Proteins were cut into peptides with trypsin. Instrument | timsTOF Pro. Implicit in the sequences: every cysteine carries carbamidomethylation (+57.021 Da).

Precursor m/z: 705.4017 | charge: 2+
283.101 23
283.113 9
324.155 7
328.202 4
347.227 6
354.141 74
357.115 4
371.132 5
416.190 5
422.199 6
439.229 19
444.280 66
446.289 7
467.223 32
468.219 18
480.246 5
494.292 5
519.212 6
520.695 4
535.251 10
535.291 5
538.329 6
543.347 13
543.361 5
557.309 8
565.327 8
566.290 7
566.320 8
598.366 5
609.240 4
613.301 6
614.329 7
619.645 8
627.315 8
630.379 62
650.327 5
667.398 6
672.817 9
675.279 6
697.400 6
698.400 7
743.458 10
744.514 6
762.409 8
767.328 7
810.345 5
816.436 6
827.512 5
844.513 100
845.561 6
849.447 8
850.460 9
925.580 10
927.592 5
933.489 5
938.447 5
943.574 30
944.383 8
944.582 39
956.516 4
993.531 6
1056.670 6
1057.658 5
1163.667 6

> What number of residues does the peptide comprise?
Peptide length = 14 residues.

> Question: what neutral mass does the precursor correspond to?
1408.789 Da, calculated as (m/z − 1.00728) × 2.

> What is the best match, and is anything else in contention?
[-17.0265]-QGNALVTLSVPLSK
How sure: almost certain, 99%

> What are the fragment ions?
b3	283.101
y3	347.227
b4	354.141
a5	439.229
y4	444.280
b5	467.223
y5	543.347
b6	566.290
y6	630.379
y7	743.458
b8-H2O	762.409
y8	844.513
b9-H2O	849.447
y9-H2O	925.580
y9	943.574
y10	1056.670

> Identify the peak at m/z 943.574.
m/z 943.574 = y9; the last 9 residues (VTLSVPLSK), charge 1+.

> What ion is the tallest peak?
Peak m/z 844.513 -> y8: the last 8 residues (TLSVPLSK), charge 1+.